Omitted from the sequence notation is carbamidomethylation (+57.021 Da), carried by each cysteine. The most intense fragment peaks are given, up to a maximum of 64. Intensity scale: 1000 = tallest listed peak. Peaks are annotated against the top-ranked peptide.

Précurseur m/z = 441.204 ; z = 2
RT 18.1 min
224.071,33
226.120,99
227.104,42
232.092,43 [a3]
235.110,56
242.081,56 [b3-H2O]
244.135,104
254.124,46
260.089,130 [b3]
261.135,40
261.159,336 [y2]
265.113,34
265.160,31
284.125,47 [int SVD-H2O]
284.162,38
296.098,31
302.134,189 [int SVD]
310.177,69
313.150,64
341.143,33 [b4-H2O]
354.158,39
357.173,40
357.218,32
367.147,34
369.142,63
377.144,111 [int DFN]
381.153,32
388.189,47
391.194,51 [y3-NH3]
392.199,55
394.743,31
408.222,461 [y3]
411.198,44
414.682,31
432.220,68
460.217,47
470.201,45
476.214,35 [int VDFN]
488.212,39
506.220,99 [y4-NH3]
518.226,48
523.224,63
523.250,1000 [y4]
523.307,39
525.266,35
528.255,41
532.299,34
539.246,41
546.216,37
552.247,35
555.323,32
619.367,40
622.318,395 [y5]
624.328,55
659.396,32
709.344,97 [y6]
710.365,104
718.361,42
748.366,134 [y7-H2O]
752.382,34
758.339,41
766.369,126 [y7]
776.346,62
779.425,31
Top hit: DGSVDFNK (almost certain, 99%)
Modifications: none; Elemental formula: C37H56N10O15; Explained intensity: 61%; Bond coverage: 6 of 7; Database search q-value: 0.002

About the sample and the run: The protease here was trypsin. Which instrument? timsTOF Pro.